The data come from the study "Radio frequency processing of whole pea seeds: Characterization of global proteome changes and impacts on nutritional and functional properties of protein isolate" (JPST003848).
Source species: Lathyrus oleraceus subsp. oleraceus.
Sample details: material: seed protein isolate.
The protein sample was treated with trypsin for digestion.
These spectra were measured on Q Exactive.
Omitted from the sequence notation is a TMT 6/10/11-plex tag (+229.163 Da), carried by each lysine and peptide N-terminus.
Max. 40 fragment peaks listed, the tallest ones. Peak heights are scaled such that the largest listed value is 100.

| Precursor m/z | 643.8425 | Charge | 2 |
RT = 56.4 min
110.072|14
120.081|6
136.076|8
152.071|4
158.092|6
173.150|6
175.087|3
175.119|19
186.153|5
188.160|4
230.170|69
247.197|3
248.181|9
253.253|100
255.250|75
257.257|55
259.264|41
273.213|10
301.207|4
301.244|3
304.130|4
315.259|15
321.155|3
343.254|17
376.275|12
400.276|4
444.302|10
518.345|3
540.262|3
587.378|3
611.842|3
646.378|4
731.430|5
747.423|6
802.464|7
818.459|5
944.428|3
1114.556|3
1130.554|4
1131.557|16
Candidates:
  LTW(+15.99)TAMYR | 0.75
  LTWTAM(+15.99)YR | 0.10
Too few site-determining ions to place the modification firmly.
Precursor neutral mass: 1285.670 Da
Assigned peaks (first sequence): intact tag (230.170), y1 (175.119), b1 (343.254), a1 (315.259), b2 (444.302), Imm-Y (136.076), b4 (747.423), y1-NH3 (158.092), b5 (818.459), b3 (646.378), y7 (944.428), y4 (540.262), y5++ (321.155)